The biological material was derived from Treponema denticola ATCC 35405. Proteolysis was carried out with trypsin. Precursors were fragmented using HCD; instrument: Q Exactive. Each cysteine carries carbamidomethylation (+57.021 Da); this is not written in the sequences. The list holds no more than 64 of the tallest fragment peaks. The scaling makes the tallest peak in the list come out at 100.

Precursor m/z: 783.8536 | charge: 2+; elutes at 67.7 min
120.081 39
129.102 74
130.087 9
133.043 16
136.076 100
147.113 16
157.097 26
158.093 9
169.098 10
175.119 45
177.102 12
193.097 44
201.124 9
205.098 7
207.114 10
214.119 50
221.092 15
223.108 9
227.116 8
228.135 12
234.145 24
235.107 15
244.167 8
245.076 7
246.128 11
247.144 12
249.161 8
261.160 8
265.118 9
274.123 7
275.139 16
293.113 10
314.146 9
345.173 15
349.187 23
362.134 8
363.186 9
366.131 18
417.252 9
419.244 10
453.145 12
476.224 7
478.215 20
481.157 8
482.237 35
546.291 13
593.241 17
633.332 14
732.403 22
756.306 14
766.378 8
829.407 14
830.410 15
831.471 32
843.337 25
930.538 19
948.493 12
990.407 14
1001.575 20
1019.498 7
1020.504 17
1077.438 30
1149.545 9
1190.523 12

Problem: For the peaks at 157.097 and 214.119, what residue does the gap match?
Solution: The residue matching the gap of 57.022 is glycine (G), residue mass 57.021.

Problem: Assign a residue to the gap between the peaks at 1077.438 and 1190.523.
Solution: That is a gap of 113.085, so it matches leucine or isoleucine (L/I) (residue mass 113.084).

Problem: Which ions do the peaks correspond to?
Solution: 147.11 y1 +K, 234.15 y2 +S, 363.19 y3 +E, 478.22 y4 +D, 593.24 y5 +D, 756.31 y6 +Y, 843.34 y7 +S, 990.41 y8 +F, 1077.44 y9 +S, 1190.52 y10 +L, 157.10 b2 +GV, 214.12 b3 +G, 130.09 y1-NH3, 129.10 a2, 193.10 int GY-CO, 201.12 int LS, 207.11 int SF-CO, 221.09 int GY, 235.11 int SF, 245.08 int DE, 366.13 int SYD, 481.16 int SYDD, 120.08 Imm-F, 136.08 Imm-Y

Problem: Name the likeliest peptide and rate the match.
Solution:
1. GVGYLSFSYDDESK, 99%